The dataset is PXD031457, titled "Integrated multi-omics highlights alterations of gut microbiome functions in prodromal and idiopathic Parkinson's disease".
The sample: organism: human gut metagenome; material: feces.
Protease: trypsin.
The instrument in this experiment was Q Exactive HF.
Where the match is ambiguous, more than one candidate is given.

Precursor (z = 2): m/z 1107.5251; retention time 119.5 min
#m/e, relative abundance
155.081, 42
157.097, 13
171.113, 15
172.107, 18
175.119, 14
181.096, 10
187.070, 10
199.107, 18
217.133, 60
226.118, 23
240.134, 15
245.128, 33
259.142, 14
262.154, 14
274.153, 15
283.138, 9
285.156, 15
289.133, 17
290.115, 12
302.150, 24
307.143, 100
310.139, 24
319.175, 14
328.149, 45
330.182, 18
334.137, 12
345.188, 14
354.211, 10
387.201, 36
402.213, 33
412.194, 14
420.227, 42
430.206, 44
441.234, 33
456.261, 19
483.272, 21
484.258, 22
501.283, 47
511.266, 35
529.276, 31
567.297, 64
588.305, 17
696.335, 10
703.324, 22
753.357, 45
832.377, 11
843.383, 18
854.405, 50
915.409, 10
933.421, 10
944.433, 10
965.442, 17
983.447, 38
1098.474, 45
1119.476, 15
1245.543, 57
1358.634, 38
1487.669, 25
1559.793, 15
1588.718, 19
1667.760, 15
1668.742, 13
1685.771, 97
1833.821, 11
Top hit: VGAGPFPTELFDETGEFLC[Carbamidomethyl]K
Est. probability: 99%
Theoretical neutral mass: 2213.0351 Da | Mass error: +0.3 ppm | Intensity explained: 77% | Measured neutral mass: 2213.036 Da | Order not fixed by the main ion series: V1-G2, A3-G4, P5-F6, C19-K20
Peak assignments:
  155.081 int GP
  157.097 b2
  171.113 int PT-CO
  181.096 int PT-H2O
  187.070 int GE
  199.107 int PT
  217.133 int PF-CO
  226.118 int AGP
  245.128 int PF
  283.138 int GAGP
  285.156 b4
  289.133 y2-H2O
  290.115 y2-NH3
  302.150 int GPF
  307.143 y2
  310.139 int PTE-H2O
  328.149 int PTE
  334.137 int GEF
  402.213 y3-H2O
  420.227 y3
  441.234 int PTEL
  501.283 a6
  511.266 b6-H2O
  529.276 b6
  567.297 y4
  588.305 int PTELF
  696.335 y5
  703.324 int PTELFD
  753.357 y6
  843.383 y14²⁺
  854.405 y7
  965.442 y16²⁺
  983.447 y8
  1098.474 y9
  1245.543 y10
  1358.634 y11
  1487.669 y12
  1588.718 y13
  1667.760 y14-H2O
  1668.742 y14-NH3
  1685.771 y14